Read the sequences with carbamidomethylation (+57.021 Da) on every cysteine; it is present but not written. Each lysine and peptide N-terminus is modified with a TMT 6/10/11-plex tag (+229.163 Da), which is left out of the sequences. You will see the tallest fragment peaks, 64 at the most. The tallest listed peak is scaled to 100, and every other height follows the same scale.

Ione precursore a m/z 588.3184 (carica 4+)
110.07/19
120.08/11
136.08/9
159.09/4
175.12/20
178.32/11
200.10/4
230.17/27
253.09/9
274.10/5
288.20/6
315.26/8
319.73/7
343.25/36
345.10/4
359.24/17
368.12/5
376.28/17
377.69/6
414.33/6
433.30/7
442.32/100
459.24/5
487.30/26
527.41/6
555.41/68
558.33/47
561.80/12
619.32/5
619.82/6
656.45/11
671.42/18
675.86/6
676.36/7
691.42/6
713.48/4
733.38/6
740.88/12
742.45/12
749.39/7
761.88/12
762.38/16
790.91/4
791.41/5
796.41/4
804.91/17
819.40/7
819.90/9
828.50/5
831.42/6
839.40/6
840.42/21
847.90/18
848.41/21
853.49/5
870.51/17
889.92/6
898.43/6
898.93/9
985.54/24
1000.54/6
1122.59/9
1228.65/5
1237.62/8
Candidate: IVITGDGDIDHDQALAQAIR
Match confidence: almost certain
Precursor error: -2.0 ppm | Bonds covered: 19 of 19 | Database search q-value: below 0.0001 | Protein match: Band 4.1-like protein 2 (EPB41L2, O43491) | Residues: 958-977 | Protein's organism: Homo sapiens | Residues the ladder does not order: none
Marked peaks:
Imm-H 110.07
y1 175.12
internal QA 200.10
whole tag 230.17
internal DH 253.09
internal TGD 274.10
y2 288.20
a1 315.26
b1 343.25
internal GDGD 345.10
y3 359.24
internal DHD 368.12
a2 414.33
b2 442.32
y4 487.30
a3 527.41
b3 555.41
y5 558.33
y10++ 561.80
y11++ 619.32
y11++ 13C 619.82
b4 656.45
y6 671.42
y12++ 675.86
y12++ 13C 676.36
b5 713.48
y13++ 733.38
b12++ 740.88
y7 742.45
y14++ 761.88
y14++ 13C 762.38
b13++ 804.91
y15++ 819.40
y15++ 13C 819.90
b6 828.50
b14-H2O++ 831.42
y16-NH3++ 839.40
b14++ 840.42
y16++ 847.90
y16++ 13C 848.41
y8-NH3 853.49
y8 870.51
y17-NH3++ 889.92
y17++ 898.43
y17++ 13C 898.93
y9 985.54
b8 1000.54
y10 1122.59
b10 1228.65
y11 1237.62

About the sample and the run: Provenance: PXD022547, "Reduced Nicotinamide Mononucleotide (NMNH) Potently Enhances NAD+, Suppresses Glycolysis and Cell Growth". Taxonomy: Homo sapiens. Proteins were digested with trypsin. The peptide ions were fragmented by HCD; the mass spectrometer was Orbitrap Fusion Lumos.